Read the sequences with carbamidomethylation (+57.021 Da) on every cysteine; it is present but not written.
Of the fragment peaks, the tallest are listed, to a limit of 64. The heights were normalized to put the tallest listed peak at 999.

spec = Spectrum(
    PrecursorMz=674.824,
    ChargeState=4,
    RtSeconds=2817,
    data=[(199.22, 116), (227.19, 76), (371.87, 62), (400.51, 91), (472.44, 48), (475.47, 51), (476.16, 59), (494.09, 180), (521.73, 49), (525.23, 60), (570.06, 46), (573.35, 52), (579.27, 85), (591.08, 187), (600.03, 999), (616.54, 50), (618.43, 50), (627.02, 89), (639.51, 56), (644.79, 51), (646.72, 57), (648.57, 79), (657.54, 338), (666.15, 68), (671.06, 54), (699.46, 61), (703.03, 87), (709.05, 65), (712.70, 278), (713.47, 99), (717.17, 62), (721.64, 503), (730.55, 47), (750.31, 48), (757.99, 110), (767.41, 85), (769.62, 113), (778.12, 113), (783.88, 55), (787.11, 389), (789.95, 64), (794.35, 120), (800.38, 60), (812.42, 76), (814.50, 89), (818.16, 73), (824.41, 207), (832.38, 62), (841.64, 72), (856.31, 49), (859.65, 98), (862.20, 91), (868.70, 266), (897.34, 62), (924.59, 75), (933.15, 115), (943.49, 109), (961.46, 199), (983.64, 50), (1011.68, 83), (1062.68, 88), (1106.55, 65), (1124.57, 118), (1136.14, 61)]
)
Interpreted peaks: 371.87 is y6(2+), 494.09 is y8(2+), 600.03 is y10(2+), 657.54 is y11(2+), 721.64 is y12(2+), 787.11 is y13(2+), 868.70 is y14(2+), 933.15 is y15(2+), 983.64 is y16(2+), 1062.68 is y18(2+), 1136.14 is y19(2+), 757.99 is y19(3+), 824.41 is y21(3+), 227.19 is b2, 573.35 is b5, 832.38 is b8, 961.46 is b9, 1124.57 is b10, 778.12 is y13-18(2+), 859.65 is y14-18(2+), 814.50 is b8-18, 943.49 is b9-18, 1106.55 is b10-18, 199.22 is a2
Peptide: ILAQM(+15.99)TGTEYMQDPDEDALRRAR 99%
Modified residues: oxidation on M5
Molecular formula: C111H182N34O40S2
Monoisotopic mass: 2695.2694 Da
Explained intensity: 59%
Bond coverage: 12 of 22
Organism: Pogona vitticeps
Order not shown by the fragments: A3-Q4, T6-G7, P14-D15, E16-D17, A18-R23

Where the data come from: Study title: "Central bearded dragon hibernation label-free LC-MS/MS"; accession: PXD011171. In terms of species, the sample is from Pogona vitticeps. Digestion was done with trypsin. What were the spectra measured on? Orbitrap Fusion Lumos. Low-resolution MS/MS; allow 0.5 m/z on fragment masses.